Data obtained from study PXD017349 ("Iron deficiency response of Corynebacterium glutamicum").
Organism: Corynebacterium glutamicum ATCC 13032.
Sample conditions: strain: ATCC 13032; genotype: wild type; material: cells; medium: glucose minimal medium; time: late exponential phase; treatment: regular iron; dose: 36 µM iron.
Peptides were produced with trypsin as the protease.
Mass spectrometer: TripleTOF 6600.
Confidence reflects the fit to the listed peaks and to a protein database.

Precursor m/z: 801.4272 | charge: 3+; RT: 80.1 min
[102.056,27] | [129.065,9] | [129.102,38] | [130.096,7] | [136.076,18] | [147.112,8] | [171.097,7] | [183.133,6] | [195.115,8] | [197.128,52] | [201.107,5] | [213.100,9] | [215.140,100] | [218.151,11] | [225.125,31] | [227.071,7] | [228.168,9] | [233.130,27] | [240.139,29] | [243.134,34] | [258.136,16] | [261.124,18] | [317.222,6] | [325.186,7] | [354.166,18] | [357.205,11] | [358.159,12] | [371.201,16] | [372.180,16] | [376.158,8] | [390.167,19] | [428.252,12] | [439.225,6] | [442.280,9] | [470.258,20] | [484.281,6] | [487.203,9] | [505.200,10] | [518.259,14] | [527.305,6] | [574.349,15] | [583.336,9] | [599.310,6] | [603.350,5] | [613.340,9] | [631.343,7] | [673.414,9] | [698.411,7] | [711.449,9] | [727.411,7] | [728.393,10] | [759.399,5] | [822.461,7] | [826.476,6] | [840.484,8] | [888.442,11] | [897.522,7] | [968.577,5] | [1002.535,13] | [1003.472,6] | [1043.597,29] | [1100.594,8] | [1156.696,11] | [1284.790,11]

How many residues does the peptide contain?
21 residues long.

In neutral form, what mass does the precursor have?
2401.260 Da. Working: subtract the proton mass 1.00728 from the m/z, then multiply by 3.

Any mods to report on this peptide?
No, there is none to report.

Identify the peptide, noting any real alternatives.
EIELEDPYEKIGAELVKEVAK
Confidence: very strong
Other candidates: none in contention

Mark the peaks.
m/z 215.140: a2
m/z 129.102: y1-H2O
m/z 243.134: b2
m/z 225.125: b2-H2O
m/z 1043.597: y10
m/z 102.056: a1
m/z 233.130: int. PY-CO
m/z 390.167: int. PYE
m/z 136.076: imm. Y
m/z 261.124: int. PY
m/z 354.166: b3-H2O
m/z 372.180: b3
m/z 574.349: y5
m/z 518.259: int. PYEK
m/z 358.159: int. LED
m/z 428.252: y4-H2O
m/z 1284.790: y12
m/z 218.151: y2
m/z 1156.696: y11
m/z 487.203: int. ELED
m/z 673.414: y6
m/z 129.065: int. GA
m/z 147.112: y1
m/z 631.343: int. PYEKI
m/z 698.411: y13-H2O^2
m/z 317.222: y3
m/z 968.577: y9-H2O

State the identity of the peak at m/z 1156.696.
That peak, m/z 1156.696, is y11: the last 11 residues (IGAELVKEVAK), charge 1+.

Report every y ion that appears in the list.
y1, y2, y3, y5, y6, y10, y11 and y12.

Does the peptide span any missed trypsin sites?
n = 2; after K10 and K17.

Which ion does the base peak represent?
For m/z 215.140, the assignment is a2: the first 2 residues (EI), charge 1+, minus CO.